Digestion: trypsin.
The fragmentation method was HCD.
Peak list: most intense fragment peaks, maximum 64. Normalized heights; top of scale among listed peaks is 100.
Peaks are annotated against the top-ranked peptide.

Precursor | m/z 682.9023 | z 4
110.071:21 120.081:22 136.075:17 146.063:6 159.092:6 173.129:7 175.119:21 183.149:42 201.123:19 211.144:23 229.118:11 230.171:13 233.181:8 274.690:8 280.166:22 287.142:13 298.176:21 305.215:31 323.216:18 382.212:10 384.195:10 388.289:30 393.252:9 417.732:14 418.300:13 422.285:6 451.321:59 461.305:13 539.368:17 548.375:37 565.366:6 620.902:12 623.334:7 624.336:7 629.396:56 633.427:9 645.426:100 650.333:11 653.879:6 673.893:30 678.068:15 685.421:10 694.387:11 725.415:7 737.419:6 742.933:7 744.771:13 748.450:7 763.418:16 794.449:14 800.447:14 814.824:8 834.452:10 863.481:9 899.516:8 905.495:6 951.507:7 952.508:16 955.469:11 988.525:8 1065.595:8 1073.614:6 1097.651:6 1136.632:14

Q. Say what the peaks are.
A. {"451.32": "y1 +K[TMTpro]", "548.38": "y2 +P", "274.69": "y2++", "645.43": "y3 +P", "323.22": "y3++", "539.37": "y4++ +K[TMTpro]", "620.90": "y5++ +Y", "685.42": "y6++ +E", "742.93": "y7++ +D", "800.45": "y8++ +D", "678.07": "y9+++ +K[TMTpro]", "744.77": "y11+++ +SI", "814.82": "y13+++ +PL", "287.14": "b2 +[Acetyl]-ML", "384.20": "b3 +P", "146.06": "a1", "280.17": "int(PLS-H2O)", "298.18": "int(PLS)", "633.43": "int(SIK[TMTpro])", "725.42": "int(EYK[TMTpro])", "748.45": "int(SIK[TMTpro]D)", "136.08": "immonium Y", "305.22": "tag ion"}

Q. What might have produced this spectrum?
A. [Acetyl]-MLPLSIK[TMTpro]DDEYK[TMTpro]PPK[TMTpro] [firm]

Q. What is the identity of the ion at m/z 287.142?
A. Identity of m/z 287.142: b2 - the first 2 residues (ML), charge 1+.

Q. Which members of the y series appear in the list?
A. y1, y2, y3, y4, y5, y6, y7, y8, y9, y11 and y13.

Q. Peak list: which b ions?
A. b2 and b3.